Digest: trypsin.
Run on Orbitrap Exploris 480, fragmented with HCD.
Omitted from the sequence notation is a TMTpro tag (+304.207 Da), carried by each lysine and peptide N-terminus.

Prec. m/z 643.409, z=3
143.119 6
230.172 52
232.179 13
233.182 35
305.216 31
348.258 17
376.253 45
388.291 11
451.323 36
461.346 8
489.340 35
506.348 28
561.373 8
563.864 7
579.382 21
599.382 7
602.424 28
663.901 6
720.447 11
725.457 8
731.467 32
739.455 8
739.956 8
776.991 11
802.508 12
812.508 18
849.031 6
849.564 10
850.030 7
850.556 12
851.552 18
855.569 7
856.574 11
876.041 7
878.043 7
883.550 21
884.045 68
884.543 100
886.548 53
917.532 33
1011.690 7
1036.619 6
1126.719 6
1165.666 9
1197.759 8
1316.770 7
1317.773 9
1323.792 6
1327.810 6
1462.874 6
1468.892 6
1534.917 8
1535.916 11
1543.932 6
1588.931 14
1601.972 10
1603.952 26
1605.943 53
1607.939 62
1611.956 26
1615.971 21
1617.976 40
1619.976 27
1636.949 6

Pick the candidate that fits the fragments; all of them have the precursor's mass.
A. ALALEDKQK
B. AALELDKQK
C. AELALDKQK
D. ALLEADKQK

(D)
A count of matched b and y ions gives 13 for A, 11 for B, 11 for C and 18 for D.

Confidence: confident
Ions assigned: 305.216 is cleaved tag, 348.258 is a1, 376.253 is b1, 451.323 is y1, 461.346 is a2, 489.340 is b2, 506.348 is y3++, 561.373 is y2-H2O, 563.864 is y4++, 579.382 is y2, 599.382 is y5++, 602.424 is b3, 663.901 is y6++, 720.447 is y7++, 731.467 is b4, 739.455 is b8++, 739.956 is b8++ M+1, 776.991 is y8++, 802.508 is b5, 917.532 is b6, 1011.690 is y3, 1126.719 is y4, 1197.759 is y5